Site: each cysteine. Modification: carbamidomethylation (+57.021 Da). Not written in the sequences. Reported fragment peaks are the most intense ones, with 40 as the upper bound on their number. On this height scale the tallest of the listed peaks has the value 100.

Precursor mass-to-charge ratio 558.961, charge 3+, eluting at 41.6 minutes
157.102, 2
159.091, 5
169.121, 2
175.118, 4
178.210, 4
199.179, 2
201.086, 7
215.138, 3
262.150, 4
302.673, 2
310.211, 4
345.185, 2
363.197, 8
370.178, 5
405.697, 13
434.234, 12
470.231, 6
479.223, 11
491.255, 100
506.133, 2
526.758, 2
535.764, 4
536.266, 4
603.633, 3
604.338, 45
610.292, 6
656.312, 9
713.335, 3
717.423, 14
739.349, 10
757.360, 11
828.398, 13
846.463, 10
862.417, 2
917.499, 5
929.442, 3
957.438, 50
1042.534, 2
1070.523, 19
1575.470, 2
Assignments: y1 (175.118); y2 (262.150); y3 (363.197); y4 (434.234); y5 (491.255); y6 (604.338); y6++ (302.673); y7 (717.423); y8 (846.463); y9 (917.499); b4 (470.231); b5 (656.312); b6 (757.360); b7 (828.398); b8 (957.438); b8++ (479.223); b9 (1070.523); b9++ (535.764); y3-H2O (345.185); b6-H2O (739.349); b6-H2O++ (370.178); b7-H2O++ (405.697); b9-H2O++ (526.758); a8 (929.442); int(AE) (201.086); Imm-W (159.091); b9++ isotope (536.266)
Interpretation: RSPEWTAELLGATSR at M+1
Conf.: fairly high, 90%
Mods: none
Calculated monoisotopic mass: 1672.8533 Da
Matched intensity: 91%
Neutral mass: 1673.861 Da (M+1 peak)

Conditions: The protease used was trypsin. The spectra come from Orbitrap Fusion Lumos, and fragmentation was by HCD.